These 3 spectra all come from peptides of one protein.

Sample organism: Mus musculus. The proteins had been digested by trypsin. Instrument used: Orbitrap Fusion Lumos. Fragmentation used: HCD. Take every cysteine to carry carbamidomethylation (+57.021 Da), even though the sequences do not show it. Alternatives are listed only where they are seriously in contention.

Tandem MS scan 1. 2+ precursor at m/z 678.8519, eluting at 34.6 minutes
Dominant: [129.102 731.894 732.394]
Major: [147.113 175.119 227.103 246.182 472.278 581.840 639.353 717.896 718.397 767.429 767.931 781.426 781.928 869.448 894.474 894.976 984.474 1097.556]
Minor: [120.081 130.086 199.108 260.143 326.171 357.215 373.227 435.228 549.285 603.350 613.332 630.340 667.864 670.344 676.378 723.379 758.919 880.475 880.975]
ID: MKLDHELSLDR
Confidence: 99%
Other contenders: nothing close
Interpreted peaks: y6 at 732.394, y7 at 869.448, y8 at 984.474, y9 at 1097.556, y1 at 175.119, y5 at 603.350, y10++ at 613.332, y9++ at 549.285, precursor-NH3++ at 670.344, y7++ at 435.228, int. KLD at 357.215, b3 at 373.227, b2 at 260.143

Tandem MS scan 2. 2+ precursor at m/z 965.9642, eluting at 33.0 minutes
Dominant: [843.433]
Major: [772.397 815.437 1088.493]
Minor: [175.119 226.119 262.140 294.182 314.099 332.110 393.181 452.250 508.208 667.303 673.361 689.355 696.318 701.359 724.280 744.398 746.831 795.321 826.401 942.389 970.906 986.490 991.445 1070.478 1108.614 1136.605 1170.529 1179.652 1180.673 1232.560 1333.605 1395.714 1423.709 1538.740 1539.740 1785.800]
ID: RQSESIAAPPVASEDMDK
Confidence: 99%
Other contenders: nothing close
Interpreted peaks: b8 at 843.433, a8 at 815.437, y10 at 1088.493, b7 at 772.397, y3 at 393.181, b15 iso1 at 1539.740, a11 at 1108.614, y2 at 262.140, b15 at 1538.740, y7 at 795.321, int. SED at 332.110, y4 at 508.208, y6 at 724.280, a7 at 744.398, b11 at 1136.605, b6 at 701.359, y9 at 991.445, y10-H2O at 1070.478, int. PPV at 294.182, a6 at 673.361, b8-NH3 at 826.401, int. SED-H2O at 314.099, int. PPVAS at 452.250, b14 at 1423.709

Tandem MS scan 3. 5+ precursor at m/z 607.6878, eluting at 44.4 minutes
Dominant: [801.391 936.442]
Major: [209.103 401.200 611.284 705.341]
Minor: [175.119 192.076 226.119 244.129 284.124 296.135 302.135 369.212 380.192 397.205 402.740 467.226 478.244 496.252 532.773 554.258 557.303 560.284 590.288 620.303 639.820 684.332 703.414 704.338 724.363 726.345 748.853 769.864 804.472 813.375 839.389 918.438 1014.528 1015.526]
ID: AHSTVETERLDQEEMVDKPDIGSYER
Confidence: 99%
Other contenders: nothing close
Interpreted peaks: y8 at 936.442, b2 at 209.103, y12++ at 705.341, y5 at 611.284, y11++ at 639.820, b13++ at 748.853, b12++ at 684.332, b11++ at 620.303, y6 at 724.363, b14++ at 813.375, int. DK at 244.129, y10++ at 590.288, y3 at 467.226, y1 at 175.119, b5 at 496.252, y9++ at 532.773, y7 at 839.389, y4 at 554.258, b5-H2O at 478.244, y13++ at 769.864, b3 at 296.135, y8-H2O at 918.438, b7 at 726.345

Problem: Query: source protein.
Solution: DmX-like protein 2 (Dmxl2, Q8BPN8).